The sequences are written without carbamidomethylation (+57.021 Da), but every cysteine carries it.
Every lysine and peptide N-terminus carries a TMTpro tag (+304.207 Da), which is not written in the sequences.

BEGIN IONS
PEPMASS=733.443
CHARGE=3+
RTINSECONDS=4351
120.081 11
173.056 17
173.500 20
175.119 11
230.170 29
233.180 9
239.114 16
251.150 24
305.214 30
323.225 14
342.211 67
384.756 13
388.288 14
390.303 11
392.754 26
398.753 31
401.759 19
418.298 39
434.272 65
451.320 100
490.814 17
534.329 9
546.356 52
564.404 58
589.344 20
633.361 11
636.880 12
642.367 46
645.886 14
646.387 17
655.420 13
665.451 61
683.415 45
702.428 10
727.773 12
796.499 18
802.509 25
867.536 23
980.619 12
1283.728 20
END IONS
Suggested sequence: LQHLALSTDIHTIK 99%
Mods: only the fixed ones; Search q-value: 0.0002; Neutral mass: 2197.307 Da; Residues whose order the peaks leave open: T8-D9
Assignments:
239.114 internal-HT
251.150 internal-HL
305.214 intact tag
342.211 b3^2
390.303 a1
392.754 y4-18^2
398.753 b4^2
401.759 y4^2
418.298 b1
434.272 b5^2
451.320 y1
490.814 b6^2
534.329 b7^2
546.356 b2
564.404 y2
633.361 b9-18^2
642.367 b9^2
655.420 a3
665.451 y3
683.415 b3
727.773 p-17^3
796.499 b4
802.509 y4
867.536 b5
980.619 b6
1283.728 b9

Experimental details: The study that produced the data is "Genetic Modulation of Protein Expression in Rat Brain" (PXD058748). The sample material stems from Rattus norvegicus. Proteins were cut into peptides with trypsin. Acquisition: HCD on Orbitrap Fusion.